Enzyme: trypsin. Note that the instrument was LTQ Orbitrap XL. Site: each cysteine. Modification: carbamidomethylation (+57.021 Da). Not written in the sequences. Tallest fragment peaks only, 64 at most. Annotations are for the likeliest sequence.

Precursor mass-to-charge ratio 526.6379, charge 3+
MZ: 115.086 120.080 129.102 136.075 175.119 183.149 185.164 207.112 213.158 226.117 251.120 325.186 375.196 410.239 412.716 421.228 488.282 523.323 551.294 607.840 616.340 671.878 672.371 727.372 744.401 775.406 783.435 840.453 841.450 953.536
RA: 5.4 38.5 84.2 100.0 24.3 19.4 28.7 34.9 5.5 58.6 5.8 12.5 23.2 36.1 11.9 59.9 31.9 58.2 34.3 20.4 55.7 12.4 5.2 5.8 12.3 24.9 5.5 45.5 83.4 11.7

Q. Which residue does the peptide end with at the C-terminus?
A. Arginine (R)

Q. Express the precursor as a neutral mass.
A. Evaluating 3 × (m/z − 1.00728) gives 1576.892 Da.

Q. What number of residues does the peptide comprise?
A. Residue count: 14.

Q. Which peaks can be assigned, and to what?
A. {"175.119": "y1", "375.196": "y3", "488.282": "y4", "616.340": "y5", "744.401": "y6", "841.450": "y7", "421.228": "y7^2", "410.239": "b4", "523.323": "b5", "727.372": "y6-17", "412.716": "y7-17^2", "183.149": "a2", "226.117": "internal PQ"}

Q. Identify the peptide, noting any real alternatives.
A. PLAQLITPQQLAER (99%)